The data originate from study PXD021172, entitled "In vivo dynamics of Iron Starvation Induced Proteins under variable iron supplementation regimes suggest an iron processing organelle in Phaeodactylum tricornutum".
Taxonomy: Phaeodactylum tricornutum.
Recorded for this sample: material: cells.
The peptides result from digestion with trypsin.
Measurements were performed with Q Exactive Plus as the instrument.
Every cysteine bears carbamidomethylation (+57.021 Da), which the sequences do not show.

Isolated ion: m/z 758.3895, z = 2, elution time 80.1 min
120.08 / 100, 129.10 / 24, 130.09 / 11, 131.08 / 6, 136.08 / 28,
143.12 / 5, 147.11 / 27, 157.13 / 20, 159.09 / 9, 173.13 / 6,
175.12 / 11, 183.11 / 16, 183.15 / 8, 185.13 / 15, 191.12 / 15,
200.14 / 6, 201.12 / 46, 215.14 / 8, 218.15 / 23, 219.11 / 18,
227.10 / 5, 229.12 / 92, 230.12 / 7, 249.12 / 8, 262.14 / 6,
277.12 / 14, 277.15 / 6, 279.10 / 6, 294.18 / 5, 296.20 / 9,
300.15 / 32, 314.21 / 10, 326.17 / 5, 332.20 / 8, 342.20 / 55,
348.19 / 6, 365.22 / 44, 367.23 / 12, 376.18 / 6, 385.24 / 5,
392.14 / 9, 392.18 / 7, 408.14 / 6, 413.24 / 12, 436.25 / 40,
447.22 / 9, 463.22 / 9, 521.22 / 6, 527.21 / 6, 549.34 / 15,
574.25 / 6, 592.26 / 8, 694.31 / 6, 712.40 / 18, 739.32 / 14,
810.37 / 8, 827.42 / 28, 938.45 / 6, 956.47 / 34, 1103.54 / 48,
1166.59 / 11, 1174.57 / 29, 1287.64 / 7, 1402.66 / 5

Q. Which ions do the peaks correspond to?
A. 147.11 y1 | 218.15 y2 | 365.22 y3 | 436.25 y4 | 549.34 y5 | 712.40 y6 | 827.42 y7 | 956.47 y8 | 1103.54 y9 | 1174.57 y10 | 229.12 b2 | 342.20 b3 | 413.24 b4 | 129.10 y1-H2O | 130.09 y1-NH3 | 200.14 y2-H2O | 348.19 y3-NH3 | 938.45 y8-H2O | 201.12 a2 | 314.21 a3 | 385.24 a4 | 157.13 int LA-CO | 185.13 int LA | 191.12 int AF-CO | 219.11 int AF | 249.12 int FE-CO | 277.12 int FE | 277.15 int YL | 279.10 int DY | 300.15 int DLA | 332.20 int LAF | 392.18 int DYL | 408.14 int EDY | 447.22 int DLAF | 463.22 int DYLA | 521.22 int EDYL | 120.08 imm. F | 136.08 imm. Y

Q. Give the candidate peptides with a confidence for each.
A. LDLAFEDYLAFAK 0.99